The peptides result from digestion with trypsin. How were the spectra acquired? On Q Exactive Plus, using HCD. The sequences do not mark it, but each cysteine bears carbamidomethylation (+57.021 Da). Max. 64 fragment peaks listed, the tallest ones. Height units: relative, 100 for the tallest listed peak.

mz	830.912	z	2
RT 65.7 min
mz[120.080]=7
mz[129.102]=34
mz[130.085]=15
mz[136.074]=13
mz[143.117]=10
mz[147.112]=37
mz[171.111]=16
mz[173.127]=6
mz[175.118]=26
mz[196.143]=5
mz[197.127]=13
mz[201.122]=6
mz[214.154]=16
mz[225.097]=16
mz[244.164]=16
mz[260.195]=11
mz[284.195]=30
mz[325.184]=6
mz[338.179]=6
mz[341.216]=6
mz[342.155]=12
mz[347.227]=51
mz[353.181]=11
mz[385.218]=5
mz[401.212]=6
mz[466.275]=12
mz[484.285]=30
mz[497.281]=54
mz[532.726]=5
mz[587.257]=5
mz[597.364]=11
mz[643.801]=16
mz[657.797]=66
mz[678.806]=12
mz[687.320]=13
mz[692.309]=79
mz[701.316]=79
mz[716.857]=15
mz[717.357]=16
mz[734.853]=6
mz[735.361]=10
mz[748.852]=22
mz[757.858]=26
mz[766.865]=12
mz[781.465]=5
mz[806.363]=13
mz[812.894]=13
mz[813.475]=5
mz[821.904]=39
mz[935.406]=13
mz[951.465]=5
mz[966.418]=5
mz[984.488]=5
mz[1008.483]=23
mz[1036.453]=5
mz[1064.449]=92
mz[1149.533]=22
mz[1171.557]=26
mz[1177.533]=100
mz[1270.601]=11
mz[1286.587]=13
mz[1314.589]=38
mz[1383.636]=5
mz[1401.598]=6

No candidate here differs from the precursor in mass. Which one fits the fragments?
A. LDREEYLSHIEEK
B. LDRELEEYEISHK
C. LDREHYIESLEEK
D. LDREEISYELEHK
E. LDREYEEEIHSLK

Option E. Matched b and y ions by option: 5 for A, 6 for B, 4 for C, 4 for D and 17 for E.

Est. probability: 0.99
Assigned peaks:
m/z 129.102: y1-H2O
m/z 130.085: y1-NH3
m/z 136.074: imm. Y
m/z 147.112: y1
m/z 201.122: a2
m/z 225.097: internal-HS
m/z 260.195: y2
m/z 338.179: internal-IHS
m/z 347.227: y3
m/z 385.218: b3
m/z 466.275: y4-H2O
m/z 484.285: y4
m/z 532.726: b8++
m/z 597.364: y5
m/z 657.797: b10++
m/z 692.309: b11-H2O++
m/z 701.316: b11++
m/z 716.857: y11++
m/z 717.357: y11++ M+1
m/z 748.852: b12-H2O++
m/z 757.858: b12++
m/z 806.363: b6
m/z 821.904: p-H2O++
m/z 935.406: b7
m/z 984.488: y8
m/z 1036.453: a8
m/z 1064.449: b8
m/z 1149.533: a9
m/z 1177.533: b9
m/z 1286.587: a10
m/z 1314.589: b10